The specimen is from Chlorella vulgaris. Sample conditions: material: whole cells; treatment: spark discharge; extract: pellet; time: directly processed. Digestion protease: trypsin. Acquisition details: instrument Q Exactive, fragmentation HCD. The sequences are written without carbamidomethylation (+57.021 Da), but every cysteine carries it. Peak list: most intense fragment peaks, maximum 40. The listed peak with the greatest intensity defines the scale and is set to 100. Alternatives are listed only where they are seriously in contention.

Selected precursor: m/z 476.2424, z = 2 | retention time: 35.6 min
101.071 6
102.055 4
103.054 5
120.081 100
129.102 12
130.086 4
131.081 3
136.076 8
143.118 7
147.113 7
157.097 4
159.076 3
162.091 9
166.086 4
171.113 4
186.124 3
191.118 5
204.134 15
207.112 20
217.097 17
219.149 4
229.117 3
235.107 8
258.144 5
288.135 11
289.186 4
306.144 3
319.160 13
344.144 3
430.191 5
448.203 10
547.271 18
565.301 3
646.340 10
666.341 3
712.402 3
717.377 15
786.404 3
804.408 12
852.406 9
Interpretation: FSAVVEDGK
How sure: 99%
Chemical formula: C42H66N10O15
Theoretical neutral mass: 950.4709 Da
Precursor error: -0.7 ppm
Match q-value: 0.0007
From protein: Glutaredoxin-dependent peroxiredoxin (D9Q98_004694, A0A9D4TQE6)
Protein positions: 133-141
Neutral mass: 950.470 Da
Order not shown by the fragments: none
Marked peaks: 102.055 -> immonium E | 120.081 -> immonium F | 129.102 -> y(1)-H2O | 130.086 -> y(1)-NH3 | 131.081 -> int SA-CO | 143.118 -> int AV-CO | 147.113 -> y(1) | 159.076 -> int SA | 171.113 -> int AV | 186.124 -> y(2)-H2O | 204.134 -> y(2) | 207.112 -> a(2) | 217.097 -> b(2)-H2O | 229.117 -> int VE | 235.107 -> b(2) | 258.144 -> int SAV | 288.135 -> b(3)-H2O | 306.144 -> b(3) | 319.160 -> y(3) | 344.144 -> int VED | 430.191 -> y(4)-H2O | 448.203 -> y(4) | 547.271 -> y(5) | 646.340 -> y(6) | 717.377 -> y(7) | 786.404 -> y(8)-H2O | 804.408 -> y(8)